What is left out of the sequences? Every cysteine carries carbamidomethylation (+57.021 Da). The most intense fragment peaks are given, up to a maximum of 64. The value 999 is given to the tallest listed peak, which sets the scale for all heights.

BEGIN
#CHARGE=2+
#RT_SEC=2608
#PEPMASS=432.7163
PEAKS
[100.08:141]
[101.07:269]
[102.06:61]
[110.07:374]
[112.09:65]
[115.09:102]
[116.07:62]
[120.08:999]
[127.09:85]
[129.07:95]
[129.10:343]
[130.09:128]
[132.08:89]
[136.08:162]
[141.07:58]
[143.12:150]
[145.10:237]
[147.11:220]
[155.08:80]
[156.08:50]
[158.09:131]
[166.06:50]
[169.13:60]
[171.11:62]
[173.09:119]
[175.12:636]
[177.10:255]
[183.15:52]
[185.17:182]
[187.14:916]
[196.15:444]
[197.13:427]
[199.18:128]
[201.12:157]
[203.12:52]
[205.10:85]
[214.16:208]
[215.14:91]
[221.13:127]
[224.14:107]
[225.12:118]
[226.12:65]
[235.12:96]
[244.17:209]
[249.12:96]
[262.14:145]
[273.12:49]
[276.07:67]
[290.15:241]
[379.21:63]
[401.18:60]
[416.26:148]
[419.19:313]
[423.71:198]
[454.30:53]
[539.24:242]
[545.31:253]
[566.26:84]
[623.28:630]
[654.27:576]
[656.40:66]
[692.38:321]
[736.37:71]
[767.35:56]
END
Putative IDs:
  QLGFEDR (0.99)
Modified residues: none
Elemental formula: C37H57N11O13
Calculated mass: 863.4137 Da
Bonds covered: 6 of 6
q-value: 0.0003
Protein: Pyrimidine-specific carbamoyl phosphate synthase-aspartate carbamoyl transferase (URA2, A0A1D8PTD1)
Precursor neutral mass: 863.418 Da
Order taken from the database: none
Fragment matches: 101.07 is a1, 102.06 is imm. E, 112.09 is imm. R-NH3, 120.08 is imm. F, 158.09 is y1-NH3, 175.12 is y1, 214.16 is a2, 224.14 is b2-H2O, 225.12 is b2-NH3, 273.12 is y2-NH3, 290.15 is y2, 401.18 is y3-H2O, 419.19 is y3, 423.71 is precursor-H2O++, 566.26 is y4, 623.28 is y5, 736.37 is y6

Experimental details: organism=Candida albicans. Sample conditions: material: isolated mitochondria; extract: FASP trypsin digest. Enzymatic digestion was performed using trypsin. Spectra were acquired by HCD fragmentation; the instrument was LTQ Orbitrap Elite.